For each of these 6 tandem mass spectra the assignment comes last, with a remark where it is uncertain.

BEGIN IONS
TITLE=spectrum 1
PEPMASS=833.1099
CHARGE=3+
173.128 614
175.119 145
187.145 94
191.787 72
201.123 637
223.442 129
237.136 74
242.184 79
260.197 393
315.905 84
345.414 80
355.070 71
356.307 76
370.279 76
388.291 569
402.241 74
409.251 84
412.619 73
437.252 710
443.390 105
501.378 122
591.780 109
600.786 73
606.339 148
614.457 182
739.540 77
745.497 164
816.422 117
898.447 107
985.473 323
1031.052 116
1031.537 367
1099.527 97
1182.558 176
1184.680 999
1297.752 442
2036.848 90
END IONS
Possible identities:
* SIVHPSYNSNTLN(-nh3)NDIMLIKLK: 35%
* SIVHPSYNSNTLNN(-nh3)DIMLIKLK: 35%
Annotation, taking the likeliest candidate:
173.128 a2
201.123 b2
237.136 VH internal
242.184 y2-H2O
260.197 y2
370.279 y3-H2O
388.291 y3
437.252 b4
501.378 y4
591.780 b11-H2O^2+
600.786 b11^2+
614.457 y5
745.497 y6
898.447 b8
985.473 b9
1031.052 y18^2+
1099.527 b10
1182.558 b11-H2O
1184.680 y10
1297.752 y11

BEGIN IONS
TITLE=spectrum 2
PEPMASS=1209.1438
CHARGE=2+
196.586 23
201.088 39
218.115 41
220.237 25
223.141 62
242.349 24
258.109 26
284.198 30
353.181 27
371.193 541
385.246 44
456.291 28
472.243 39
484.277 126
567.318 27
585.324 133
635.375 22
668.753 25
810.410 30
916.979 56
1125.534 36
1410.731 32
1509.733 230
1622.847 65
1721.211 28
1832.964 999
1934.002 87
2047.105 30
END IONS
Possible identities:
* AEK(ac)LTPLLGLDVWEHSYYLK: 40%
Annotation:
201.088 b2
284.198 K(ac)L internal
353.181 b3-H2O
371.193 b3
385.246 K(ac)LT internal
484.277 b4
567.318 b5-H2O
585.324 b5
810.410 y6
916.979 y15^2+
1125.534 y8
1509.733 y12
1622.847 y13
1832.964 y15
1934.002 y16
2047.105 y17

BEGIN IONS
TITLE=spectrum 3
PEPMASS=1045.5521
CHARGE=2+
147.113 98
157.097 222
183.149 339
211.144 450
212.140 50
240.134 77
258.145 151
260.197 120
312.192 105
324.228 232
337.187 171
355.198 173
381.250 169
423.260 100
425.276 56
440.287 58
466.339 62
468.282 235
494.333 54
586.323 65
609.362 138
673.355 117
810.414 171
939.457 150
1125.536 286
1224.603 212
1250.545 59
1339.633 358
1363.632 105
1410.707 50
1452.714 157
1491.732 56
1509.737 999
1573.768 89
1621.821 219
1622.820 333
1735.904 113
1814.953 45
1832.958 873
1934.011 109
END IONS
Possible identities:
* (carb)-LTPLLGLDVWEHSYYLK: 90%
Theoretical neutral mass: 2089.0884 Da
Mass error: +0.6 ppm
Protein's organism: Nitrososphaera viennensis
Annotation:
147.113 y1
157.097 b1
183.149 PL-CO internal
211.144 PL internal
240.134 b2-H2O
258.145 b2
260.197 y2
312.192 TPL internal
324.228 PLL internal
337.187 b3-H2O
355.198 b3
381.250 PLLG internal
423.260 y3
425.276 TPLL internal
440.287 a4
468.282 b4
494.333 PLLGL internal
586.323 y4
609.362 PLLGLD internal
673.355 y5
810.414 y6
939.457 y7
1125.536 y8
1224.603 y9
1339.633 y10
1452.714 y11
1491.732 y12-H2O
1509.737 y12
1622.820 y13
1735.904 y14
1814.953 y15-H2O
1832.958 y15
1934.011 y16

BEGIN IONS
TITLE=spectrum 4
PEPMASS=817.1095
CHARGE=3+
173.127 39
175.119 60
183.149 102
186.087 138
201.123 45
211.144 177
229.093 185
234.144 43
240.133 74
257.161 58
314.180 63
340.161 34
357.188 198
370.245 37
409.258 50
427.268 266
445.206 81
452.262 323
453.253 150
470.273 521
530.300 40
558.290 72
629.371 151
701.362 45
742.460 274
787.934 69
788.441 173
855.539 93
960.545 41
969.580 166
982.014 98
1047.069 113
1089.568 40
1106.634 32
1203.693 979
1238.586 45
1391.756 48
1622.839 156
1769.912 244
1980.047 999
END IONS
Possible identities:
* (carb)-GQKLPIFSGSGMPHNILAAQIAR: 90%
Theoretical neutral mass: 2448.3060 Da
Mass error: +0.3 ppm
Protein's organism: Nitrososphaera viennensis
Annotation:
175.119 y1
183.149 LP-CO internal
211.144 LP internal
229.093 b2
257.161 QK internal
340.161 b3-NH3
357.188 b3
370.245 QKL internal
452.262 b4-H2O
470.273 b4
558.290 b11^2+
629.371 y6
742.460 y7
855.539 y8
969.580 y9
982.014 b19^2+
1047.069 y20^2+
1106.634 y10
1203.693 y11
1391.756 y13
1622.839 y16
1769.912 y17
1980.047 y19

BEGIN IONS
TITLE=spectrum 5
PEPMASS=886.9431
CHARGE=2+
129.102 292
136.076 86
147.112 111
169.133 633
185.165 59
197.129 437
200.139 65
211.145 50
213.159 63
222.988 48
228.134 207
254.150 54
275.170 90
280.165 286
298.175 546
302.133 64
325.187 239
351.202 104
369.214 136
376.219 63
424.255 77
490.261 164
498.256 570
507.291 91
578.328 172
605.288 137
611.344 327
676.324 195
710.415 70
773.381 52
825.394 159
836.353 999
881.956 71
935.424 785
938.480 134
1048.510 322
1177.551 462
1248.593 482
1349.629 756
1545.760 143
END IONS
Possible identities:
* (carb)-ALPVTAELVC(cam)ADNTGAK: 80%
Annotation:
129.102 y1-H2O
147.112 y1
169.133 PV-CO internal
185.165 LV-CO internal
197.129 PV internal
200.139 a2
211.145 LP internal
213.159 LV internal
228.134 b2
275.170 y3
280.165 PVT-H2O internal
298.175 PVT internal
302.133 TAE internal
325.187 b3
369.214 PVTA internal
376.219 y4
424.255 b4
490.261 y5
498.256 PVTAE internal
507.291 b5-H2O
578.328 b6-H2O
605.288 y6
676.324 y7
773.381 y15^2+
836.353 y8
935.424 y9
1048.510 y10
1177.551 y11
1248.593 y12
1349.629 y13
1545.760 y15

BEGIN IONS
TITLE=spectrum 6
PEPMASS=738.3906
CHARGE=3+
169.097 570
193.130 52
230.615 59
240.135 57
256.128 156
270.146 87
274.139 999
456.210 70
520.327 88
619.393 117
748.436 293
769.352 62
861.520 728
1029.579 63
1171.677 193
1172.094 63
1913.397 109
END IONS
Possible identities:
* (carb)-ILLHVEIPAAAPATGEGGGAAPAS: 35%
Annotation:
169.097 PA internal
240.135 PAA internal
256.128 y3-H2O
270.146 PAT internal
274.139 y3
456.210 PATGE internal
520.327 b4
619.393 b5
748.436 b6
861.520 b7
1171.677 b11

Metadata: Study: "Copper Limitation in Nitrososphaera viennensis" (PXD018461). Sample: Nitrososphaera viennensis EN76. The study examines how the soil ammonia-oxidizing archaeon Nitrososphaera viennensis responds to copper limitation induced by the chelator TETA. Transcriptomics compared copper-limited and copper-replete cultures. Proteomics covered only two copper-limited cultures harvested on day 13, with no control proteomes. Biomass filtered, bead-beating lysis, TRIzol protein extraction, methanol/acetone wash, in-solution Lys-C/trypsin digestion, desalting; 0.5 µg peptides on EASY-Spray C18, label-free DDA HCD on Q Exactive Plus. Peptides were produced with trypsin as the protease. Source instrument: Q Exactive Plus. Peaks come from MaxQuant's processed lists, in which most multiply charged fragments are given as 1+.